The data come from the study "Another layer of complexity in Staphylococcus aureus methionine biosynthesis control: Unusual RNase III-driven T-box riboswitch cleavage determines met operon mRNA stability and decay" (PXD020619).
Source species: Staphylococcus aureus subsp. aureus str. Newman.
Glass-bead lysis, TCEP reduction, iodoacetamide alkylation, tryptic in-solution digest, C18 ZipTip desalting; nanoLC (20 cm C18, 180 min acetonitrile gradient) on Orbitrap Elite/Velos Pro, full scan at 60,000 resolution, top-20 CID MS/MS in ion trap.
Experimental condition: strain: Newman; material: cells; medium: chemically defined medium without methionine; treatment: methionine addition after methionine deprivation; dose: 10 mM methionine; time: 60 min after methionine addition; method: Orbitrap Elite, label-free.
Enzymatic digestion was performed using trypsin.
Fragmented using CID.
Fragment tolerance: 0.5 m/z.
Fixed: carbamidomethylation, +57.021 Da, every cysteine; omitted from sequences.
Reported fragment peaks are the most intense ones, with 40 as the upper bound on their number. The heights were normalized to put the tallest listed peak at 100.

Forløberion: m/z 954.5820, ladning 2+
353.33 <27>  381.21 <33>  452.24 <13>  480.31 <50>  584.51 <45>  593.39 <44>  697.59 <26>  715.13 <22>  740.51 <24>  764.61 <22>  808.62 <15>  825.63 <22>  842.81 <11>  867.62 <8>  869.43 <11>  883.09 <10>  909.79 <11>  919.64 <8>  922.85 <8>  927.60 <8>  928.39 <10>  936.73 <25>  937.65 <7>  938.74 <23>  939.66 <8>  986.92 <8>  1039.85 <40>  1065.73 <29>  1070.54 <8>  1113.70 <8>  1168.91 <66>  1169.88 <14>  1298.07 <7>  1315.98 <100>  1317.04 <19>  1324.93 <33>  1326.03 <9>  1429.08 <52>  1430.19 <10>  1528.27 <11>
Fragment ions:
  584.51 y(5)+
  697.59 y(6)+
  825.63 y(7)+
  938.74 y(8)+
  1039.85 y(9)+
  1168.91 y(10)+
  1315.98 y(11)+
  1429.08 y(12)+
  715.13 y(12)++
  1528.27 y(13)+
  764.61 y(13)++
  842.81 y(15)++
  381.21 b(4)+
  480.31 b(5)+
  593.39 b(6)+
  740.51 b(7)+
  869.43 b(8)+
  1324.93 b(12)+
  808.62 y(7)-NH3+
  1298.07 y(11)-H2O+
  1065.73 b(10)-H2O+
  353.33 a(4)+
  452.24 a(5)+
  939.66 y(8)+ isotope
  1169.88 y(10)+ isotope
  1317.04 y(11)+ isotope
  1326.03 b(12)+ isotope
  1430.19 y(12)+ isotope
ID: (pyro)-QLGVVLFETLQLPVIKK (almost certain, 99%)
Modified residues: cyclisation to pyroglutamate on the N-terminus; Chemical formula: C92H154N20O23; Calculated monoisotopic mass: 1907.1496 Da; Matched intensity: 87%; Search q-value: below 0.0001; Protein: DNA polymerase I (polA, A0A0H3K8Y7); Residues: 534-550